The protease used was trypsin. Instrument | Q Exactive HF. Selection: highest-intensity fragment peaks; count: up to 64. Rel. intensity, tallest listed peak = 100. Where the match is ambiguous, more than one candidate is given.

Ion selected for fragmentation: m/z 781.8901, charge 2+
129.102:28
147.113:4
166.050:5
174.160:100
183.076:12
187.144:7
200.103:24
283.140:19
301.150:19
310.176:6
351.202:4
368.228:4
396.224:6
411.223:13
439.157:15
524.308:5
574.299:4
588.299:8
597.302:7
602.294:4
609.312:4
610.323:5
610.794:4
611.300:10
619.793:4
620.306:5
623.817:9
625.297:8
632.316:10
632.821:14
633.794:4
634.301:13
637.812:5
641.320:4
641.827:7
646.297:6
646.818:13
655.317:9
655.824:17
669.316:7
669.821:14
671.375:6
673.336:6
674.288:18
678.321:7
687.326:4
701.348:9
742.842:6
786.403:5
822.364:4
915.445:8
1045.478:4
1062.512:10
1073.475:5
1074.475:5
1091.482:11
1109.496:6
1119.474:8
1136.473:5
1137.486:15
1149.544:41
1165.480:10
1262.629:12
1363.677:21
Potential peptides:
* AQTISFEDFITYK - 99%
Chemical formula: C73H107N15O23 | Monoisotopic mass: 1561.7664 Da | Precursor mass error: -0.5 ppm | Explained intensity: 36% | Bond coverage: 11 of 12 | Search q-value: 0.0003 | Neutral mass: 1561.766 Da
Explained peaks:
1149.544,y9
129.102,y1-18
200.103,b2
1363.677,y11
301.150,b3
283.140,b3-18
411.223,y3
1262.629,y10
183.076,b2-17
1062.512,y8
915.445,y7
396.224,b4-18
671.375,y5
310.176,y2
673.336,y11-18(2+)
786.403,y6
524.308,y4
1045.478,y8-17
147.113,y1